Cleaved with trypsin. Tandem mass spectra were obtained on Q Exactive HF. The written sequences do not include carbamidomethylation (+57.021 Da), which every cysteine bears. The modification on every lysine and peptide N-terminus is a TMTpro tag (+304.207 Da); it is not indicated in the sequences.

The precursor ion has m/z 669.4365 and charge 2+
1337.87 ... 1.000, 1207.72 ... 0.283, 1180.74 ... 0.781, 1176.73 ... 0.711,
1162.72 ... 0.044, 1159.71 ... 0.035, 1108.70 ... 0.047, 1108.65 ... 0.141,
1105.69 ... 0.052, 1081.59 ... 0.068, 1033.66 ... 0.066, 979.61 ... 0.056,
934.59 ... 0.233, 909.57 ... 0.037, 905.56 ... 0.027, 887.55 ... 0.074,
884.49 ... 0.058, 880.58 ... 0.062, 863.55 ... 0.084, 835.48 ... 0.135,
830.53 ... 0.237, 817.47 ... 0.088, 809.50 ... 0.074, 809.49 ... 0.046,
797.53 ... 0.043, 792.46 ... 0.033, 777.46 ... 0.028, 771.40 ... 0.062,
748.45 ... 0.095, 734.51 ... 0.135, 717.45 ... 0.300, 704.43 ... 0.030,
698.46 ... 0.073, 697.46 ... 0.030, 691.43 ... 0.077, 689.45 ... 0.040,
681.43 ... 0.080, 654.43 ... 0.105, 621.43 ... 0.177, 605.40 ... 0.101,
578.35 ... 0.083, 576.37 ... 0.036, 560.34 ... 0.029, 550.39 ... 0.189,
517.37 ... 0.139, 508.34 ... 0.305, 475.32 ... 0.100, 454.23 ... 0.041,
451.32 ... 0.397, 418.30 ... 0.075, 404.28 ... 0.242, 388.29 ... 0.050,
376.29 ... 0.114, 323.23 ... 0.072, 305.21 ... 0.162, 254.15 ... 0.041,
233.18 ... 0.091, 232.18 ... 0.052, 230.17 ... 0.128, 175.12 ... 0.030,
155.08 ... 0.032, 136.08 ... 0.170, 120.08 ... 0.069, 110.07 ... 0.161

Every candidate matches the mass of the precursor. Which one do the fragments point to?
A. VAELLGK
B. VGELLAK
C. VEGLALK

Choose A, VAELLGK.

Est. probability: 99%
Peak assignments:
* 451.32 = y1 +K
* 508.34 = y2 +G
* 621.43 = y3 +L
* 734.51 = y4 +L
* 863.55 = y5 +E
* 934.59 = y6 +A
* 404.28 = b1 +V
* 475.32 = b2 +A
* 717.45 = b4 +EL
* 830.53 = b5 +L
* 887.55 = b6 +G
* 376.29 = a1
* 576.37 = a3
* 689.45 = a4
* 1337.87 = precursor
* 305.21 = intact tag
Looks chimeric with: ATTLGSYTVQMVK [z=3] - y2 550.39, b3 578.35, y3 681.43, b4 691.43, b5 748.45, y4 809.49, b6 835.48